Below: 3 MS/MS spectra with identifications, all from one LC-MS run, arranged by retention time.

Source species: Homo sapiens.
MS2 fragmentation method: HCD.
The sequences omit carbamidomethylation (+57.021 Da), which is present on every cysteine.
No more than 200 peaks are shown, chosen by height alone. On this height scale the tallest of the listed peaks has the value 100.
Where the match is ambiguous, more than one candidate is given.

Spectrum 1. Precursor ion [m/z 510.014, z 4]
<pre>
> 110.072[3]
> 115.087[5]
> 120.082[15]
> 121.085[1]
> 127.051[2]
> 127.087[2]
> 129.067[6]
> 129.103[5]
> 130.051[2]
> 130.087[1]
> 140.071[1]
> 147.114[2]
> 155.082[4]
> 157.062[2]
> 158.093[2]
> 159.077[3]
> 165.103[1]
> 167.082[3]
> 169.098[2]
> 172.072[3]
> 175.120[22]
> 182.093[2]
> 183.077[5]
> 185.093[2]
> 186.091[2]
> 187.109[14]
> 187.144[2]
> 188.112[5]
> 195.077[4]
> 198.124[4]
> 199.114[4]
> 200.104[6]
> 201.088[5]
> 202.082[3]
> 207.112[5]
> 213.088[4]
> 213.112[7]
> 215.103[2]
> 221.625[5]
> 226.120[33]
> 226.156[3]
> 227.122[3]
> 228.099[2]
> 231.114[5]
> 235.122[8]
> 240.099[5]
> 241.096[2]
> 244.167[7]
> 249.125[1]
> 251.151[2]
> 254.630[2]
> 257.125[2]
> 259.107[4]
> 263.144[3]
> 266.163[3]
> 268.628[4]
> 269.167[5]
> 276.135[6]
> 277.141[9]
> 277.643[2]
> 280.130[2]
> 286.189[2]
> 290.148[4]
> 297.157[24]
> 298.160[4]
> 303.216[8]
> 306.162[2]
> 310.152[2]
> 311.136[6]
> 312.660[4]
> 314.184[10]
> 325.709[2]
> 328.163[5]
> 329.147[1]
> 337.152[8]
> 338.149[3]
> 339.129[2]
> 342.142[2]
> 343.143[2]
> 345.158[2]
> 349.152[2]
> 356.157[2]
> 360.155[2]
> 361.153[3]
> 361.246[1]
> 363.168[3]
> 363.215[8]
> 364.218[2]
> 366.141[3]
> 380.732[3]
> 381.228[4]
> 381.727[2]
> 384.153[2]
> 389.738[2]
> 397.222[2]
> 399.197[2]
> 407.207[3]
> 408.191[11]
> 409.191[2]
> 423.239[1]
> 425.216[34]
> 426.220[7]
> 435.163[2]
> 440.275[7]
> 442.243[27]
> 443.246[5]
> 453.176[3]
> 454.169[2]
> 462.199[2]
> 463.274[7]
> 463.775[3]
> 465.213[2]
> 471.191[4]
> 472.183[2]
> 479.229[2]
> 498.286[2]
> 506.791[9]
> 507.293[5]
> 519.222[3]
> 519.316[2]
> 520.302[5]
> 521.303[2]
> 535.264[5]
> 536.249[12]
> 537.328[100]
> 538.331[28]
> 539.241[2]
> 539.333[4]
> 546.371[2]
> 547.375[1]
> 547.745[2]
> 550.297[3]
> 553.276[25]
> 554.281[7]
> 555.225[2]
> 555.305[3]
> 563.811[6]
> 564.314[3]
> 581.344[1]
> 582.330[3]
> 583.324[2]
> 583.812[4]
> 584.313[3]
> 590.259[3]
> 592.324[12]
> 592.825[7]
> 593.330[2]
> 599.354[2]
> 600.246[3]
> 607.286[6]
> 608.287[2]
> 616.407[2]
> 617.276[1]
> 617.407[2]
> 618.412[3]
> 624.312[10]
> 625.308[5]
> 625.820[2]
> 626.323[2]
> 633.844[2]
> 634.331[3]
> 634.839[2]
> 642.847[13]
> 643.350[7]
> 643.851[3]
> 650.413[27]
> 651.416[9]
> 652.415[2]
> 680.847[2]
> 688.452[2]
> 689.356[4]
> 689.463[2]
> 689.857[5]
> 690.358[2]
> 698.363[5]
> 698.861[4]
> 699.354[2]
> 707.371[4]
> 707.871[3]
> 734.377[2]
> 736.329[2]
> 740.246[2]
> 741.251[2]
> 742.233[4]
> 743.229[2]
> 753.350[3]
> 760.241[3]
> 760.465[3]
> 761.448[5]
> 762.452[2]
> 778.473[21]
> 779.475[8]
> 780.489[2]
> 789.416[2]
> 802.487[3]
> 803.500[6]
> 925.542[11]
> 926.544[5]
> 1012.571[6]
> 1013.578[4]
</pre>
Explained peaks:
110.072 imm(H)
120.082 imm(F)
121.085 imm(F) isotope
158.093 y1-NH3
159.077 internal TG
172.072 internal GN
175.120 y1
183.077 internal AE-H2O
198.124 a2
200.104 internal QA
201.088 internal AE
202.082 internal NS
226.120 b2
227.122 b2 isotope
235.122 internal PH
241.096 internal GNS-H2O
257.125 internal QQ
259.107 internal GNS
266.163 internal HK
269.167 y4++
276.135 internal FQ
280.130 b3-NH3
286.189 y2-NH3
297.157 b3
298.160 b3 isotope
303.216 y2
311.136 internal QAE-H2O
325.709 y5++
328.163 internal QAQ
329.147 internal QAE
345.158 internal SFQ-H2O
349.152 internal NSF
360.155 internal TGNS
363.168 internal SFQ
363.215 internal PHK
364.218 internal PHK isotope
381.228 y6-NH3++
381.727 y6-NH3++ isotope
389.738 y6++
397.222 a4
399.197 internal AQQA
407.207 b4-H2O
408.191 b4-NH3
409.191 b4-NH3 isotope
425.216 b4
426.220 b4 isotope
440.275 y3
463.274 y7++
463.775 y7++ isotope
506.791 y8++
507.293 y8++ isotope
519.316 y4-H2O
520.302 y4-NH3
521.303 y4-NH3 isotope
535.264 b5-H2O
536.249 b5-NH3
537.328 y4
538.331 y4 isotope
539.333 y4 2nd isotope
553.276 b5
554.281 b5 isotope
563.811 y9++
564.314 y9++ isotope
583.324 y10-H2O++
583.812 y10-NH3++
584.313 y10-NH3++ isotope
592.324 y10++
592.825 y10++ isotope
593.330 y10++ 2nd isotope
607.286 b6-NH3
608.287 b6-NH3 isotope
624.312 b6
633.844 y11-H2O++
634.331 y11-NH3++
634.839 y11-NH3++ isotope
642.847 y11++
643.350 y11++ isotope
643.851 y11++ 2nd isotope
650.413 y5
651.416 y5 isotope
652.415 y5 2nd isotope
698.363 y12-H2O++
698.861 y12-H2O++ isotope
707.371 y12++
707.871 y12++ isotope
734.377 y13-NH3++
736.329 b7-NH3
753.350 b7
761.448 y6-NH3
762.452 y6-NH3 isotope
778.473 y6
779.475 y6 isotope
925.542 y7
926.544 y7 isotope
1012.571 y8
1013.578 y8 isotope
Likeliest peptide: PQAQQAETGNSFQLPHKR
Certainty: near certain
Modifications: none; Calculated monoisotopic mass: 2036.0188 Da; Intensity explained: 68%

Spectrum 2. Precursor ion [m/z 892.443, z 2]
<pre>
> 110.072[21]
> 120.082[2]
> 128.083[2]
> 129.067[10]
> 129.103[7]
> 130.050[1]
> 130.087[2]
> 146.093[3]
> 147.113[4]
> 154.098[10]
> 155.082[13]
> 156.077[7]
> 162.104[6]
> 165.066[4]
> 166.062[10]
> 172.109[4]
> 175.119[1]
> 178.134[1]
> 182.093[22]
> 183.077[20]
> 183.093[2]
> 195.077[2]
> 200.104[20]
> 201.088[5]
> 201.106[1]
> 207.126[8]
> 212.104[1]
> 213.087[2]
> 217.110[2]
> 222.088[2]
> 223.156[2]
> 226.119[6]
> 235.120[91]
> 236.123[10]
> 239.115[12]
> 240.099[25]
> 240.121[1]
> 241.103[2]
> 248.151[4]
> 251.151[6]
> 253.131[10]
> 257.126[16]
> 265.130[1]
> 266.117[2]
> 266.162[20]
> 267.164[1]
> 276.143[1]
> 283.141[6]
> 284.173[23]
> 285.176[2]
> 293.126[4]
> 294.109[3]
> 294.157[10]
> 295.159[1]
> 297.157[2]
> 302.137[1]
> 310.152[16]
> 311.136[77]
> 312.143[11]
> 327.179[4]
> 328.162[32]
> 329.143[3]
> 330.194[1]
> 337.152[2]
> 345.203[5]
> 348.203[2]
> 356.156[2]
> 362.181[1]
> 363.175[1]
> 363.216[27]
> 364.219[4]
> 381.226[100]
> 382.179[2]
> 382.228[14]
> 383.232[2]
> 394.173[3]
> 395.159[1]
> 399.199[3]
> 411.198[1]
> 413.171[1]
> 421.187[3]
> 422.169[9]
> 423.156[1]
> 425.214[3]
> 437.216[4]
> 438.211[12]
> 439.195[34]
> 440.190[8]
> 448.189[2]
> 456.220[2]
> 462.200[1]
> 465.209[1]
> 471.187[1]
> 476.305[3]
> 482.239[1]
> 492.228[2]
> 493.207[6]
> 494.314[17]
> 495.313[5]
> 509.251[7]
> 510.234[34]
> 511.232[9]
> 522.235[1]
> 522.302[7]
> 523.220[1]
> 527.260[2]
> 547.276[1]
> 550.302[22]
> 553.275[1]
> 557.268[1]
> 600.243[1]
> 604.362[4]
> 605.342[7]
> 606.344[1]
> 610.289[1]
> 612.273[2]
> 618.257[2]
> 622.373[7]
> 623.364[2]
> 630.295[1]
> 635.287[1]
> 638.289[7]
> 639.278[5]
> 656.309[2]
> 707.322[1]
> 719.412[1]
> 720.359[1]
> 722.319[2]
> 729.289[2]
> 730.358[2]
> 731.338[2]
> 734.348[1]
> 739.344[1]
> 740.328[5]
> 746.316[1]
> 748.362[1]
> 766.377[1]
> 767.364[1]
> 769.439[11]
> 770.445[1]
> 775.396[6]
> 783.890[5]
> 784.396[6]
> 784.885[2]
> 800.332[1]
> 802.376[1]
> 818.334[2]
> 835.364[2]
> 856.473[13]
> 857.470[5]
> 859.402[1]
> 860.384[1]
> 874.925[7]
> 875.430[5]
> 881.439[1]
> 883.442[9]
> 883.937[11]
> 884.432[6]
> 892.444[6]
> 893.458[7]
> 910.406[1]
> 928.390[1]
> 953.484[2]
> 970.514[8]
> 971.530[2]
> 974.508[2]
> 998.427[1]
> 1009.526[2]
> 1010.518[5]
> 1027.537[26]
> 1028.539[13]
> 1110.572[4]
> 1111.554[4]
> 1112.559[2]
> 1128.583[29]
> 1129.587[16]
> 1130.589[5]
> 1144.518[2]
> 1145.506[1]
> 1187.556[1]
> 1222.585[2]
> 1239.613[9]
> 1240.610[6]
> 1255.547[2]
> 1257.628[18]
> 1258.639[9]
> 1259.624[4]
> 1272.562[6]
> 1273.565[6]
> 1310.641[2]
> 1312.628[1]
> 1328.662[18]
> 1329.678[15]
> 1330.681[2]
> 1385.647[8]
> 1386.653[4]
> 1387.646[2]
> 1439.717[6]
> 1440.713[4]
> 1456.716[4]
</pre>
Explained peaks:
110.072 imm(H)
120.082 imm(F)
129.103 y1-H2O
130.087 y1-NH3
147.113 y1
172.109 a2
182.093 b2-H2O
183.077 b2-NH3
200.104 b2
201.088 internal AE
201.106 b2 isotope
207.126 internal PH-CO
235.120 internal PH
236.123 internal PH isotope
257.126 internal QQ
266.162 y2-H2O
267.164 y2-H2O isotope
284.173 y2
285.176 y2 isotope
302.137 internal AET
310.152 b3-H2O
311.136 b3-NH3
312.143 b3-NH3 isotope
328.162 b3
348.203 internal LPH
363.216 y3-H2O
364.219 y3-H2O isotope
381.226 y3
382.228 y3 isotope
383.232 y3 2nd isotope
399.199 internal AQQA
438.211 b4-H2O
439.195 b4-NH3
456.220 b4
494.314 y4
495.313 y4 isotope
509.251 b5-H2O
510.234 b5-NH3
527.260 b5
605.342 y5-NH3
606.344 y5-NH3 isotope
622.373 y5
638.289 b6-H2O
639.278 b6-NH3
656.309 b6
720.359 y13-NH3++
739.344 b7-H2O
740.328 b7-NH3
769.439 y6
770.445 y6 isotope
783.890 y14-H2O++
784.396 y14-H2O++ isotope
856.473 y7
857.470 y7 isotope
883.442 precursor-H2O++
883.937 precursor-NH3++
884.432 precursor-NH3++ isotope
892.444 precursor++
910.406 b9-H2O
953.484 y8-NH3
970.514 y8
998.427 b10-NH3
1009.526 y9-H2O
1010.518 y9-NH3
1027.537 y9
1028.539 y9 isotope
1110.572 y10-H2O
1111.554 y10-NH3
1112.559 y10-NH3 isotope
1128.583 y10
1129.587 y10 isotope
1130.589 y10 2nd isotope
1239.613 y11-H2O
1240.610 y11-H2O isotope
1257.628 y11
1258.639 y11 isotope
1272.562 b12-H2O
1273.565 b12-H2O isotope
1328.662 y12
1385.647 b13-H2O
1386.653 b13-H2O isotope
1387.646 b13-H2O 2nd isotope
1456.716 y13
Likeliest peptide: QAQQAETGNSFQLPHK
Certainty: near certain
Modifications: none; Calculated monoisotopic mass: 1782.8649 Da; Intensity explained: 71%

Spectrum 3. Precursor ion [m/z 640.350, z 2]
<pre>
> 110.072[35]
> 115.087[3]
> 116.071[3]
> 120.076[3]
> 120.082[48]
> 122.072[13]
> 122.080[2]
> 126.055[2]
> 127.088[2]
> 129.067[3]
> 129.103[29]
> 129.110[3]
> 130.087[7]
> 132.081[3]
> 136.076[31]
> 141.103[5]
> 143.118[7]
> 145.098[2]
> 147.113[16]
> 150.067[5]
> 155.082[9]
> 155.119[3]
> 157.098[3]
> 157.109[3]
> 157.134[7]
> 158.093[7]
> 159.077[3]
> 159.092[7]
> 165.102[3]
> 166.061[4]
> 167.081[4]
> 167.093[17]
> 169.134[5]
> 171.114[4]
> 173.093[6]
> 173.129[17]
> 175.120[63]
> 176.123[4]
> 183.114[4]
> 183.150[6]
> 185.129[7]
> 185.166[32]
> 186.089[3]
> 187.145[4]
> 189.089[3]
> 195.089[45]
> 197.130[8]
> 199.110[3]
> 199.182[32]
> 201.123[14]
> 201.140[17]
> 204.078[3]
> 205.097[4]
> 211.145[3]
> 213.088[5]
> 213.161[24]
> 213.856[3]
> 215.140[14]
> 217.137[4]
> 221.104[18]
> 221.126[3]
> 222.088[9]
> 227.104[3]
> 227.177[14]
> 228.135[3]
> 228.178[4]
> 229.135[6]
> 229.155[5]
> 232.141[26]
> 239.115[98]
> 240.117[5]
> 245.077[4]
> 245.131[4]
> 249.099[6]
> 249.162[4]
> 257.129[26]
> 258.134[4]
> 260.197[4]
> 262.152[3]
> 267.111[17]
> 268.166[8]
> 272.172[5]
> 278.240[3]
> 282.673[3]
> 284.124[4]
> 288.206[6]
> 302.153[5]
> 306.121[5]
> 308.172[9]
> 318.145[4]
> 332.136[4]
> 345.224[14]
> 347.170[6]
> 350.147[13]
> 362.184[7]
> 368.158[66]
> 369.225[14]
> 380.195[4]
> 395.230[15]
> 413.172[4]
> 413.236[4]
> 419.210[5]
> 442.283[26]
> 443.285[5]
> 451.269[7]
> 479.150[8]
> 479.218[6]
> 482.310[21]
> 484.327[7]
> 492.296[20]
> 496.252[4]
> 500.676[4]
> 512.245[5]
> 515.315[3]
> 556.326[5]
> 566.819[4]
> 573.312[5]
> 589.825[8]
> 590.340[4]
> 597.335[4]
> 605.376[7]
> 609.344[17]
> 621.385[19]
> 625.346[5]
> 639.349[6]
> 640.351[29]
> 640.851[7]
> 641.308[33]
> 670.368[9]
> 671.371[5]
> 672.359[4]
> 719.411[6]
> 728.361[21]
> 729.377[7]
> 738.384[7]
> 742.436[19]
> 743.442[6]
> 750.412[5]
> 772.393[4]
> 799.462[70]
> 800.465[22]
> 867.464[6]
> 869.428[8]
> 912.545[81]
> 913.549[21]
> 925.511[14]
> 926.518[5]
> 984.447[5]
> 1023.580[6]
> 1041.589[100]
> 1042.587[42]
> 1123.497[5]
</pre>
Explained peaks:
110.072 imm(H)
120.082 imm(F)
143.118 internal IG-CO
157.109 y1-H2O
158.093 y1-NH3
167.093 internal GH-CO
171.114 internal IG
175.120 y1
176.123 y1 isotope
195.089 internal GH
205.097 internal FG
221.104 b2-H2O
239.115 b2
240.117 b2 isotope
249.099 internal HE-H2O
267.111 internal HE
288.206 y2
308.172 internal IGH
345.224 y3
350.147 b3-H2O
362.184 internal HEI-H2O
368.158 b3
380.195 internal HEI
492.296 y4
589.825 y10++
605.376 y5
640.351 precursor++
640.851 precursor++ isotope
742.436 y6
743.442 y6 isotope
799.462 y7
800.465 y7 isotope
912.545 y8
913.549 y8 isotope
1023.580 y9-H2O
1041.589 y9
1042.587 y9 isotope
Likeliest peptide: THEIGHIFGLR
Certainty: near certain
Modifications: none; Calculated monoisotopic mass: 1278.6833 Da; Intensity explained: 51%